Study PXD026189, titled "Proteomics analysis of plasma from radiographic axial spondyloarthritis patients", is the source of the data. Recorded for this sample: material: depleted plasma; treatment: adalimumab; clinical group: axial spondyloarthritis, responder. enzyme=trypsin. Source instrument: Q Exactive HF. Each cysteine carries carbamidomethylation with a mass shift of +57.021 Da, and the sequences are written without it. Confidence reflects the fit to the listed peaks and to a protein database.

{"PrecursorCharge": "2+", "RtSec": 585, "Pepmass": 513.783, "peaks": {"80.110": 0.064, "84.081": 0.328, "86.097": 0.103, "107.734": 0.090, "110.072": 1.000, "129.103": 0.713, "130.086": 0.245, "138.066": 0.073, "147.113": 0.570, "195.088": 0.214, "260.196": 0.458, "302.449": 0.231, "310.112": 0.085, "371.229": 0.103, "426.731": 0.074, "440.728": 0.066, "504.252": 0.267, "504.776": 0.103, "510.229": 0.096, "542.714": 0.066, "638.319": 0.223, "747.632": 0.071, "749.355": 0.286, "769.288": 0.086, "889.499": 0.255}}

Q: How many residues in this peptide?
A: It contains 9 residues.

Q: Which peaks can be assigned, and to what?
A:
147.113	y1
260.196	y2
889.499	y8
195.088	b2
310.112	b3
510.229	b5
638.319	b6
440.728	b8^2
129.103	y1-H2O
130.086	y1-NH3
371.229	y3-H2O
749.355	b7-H2O
504.776	precursor-H2O^2
84.081	immonium K-NH3
86.097	immonium L/I
110.072	immonium H

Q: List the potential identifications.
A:
#1 HGDSLKEIK: 0.99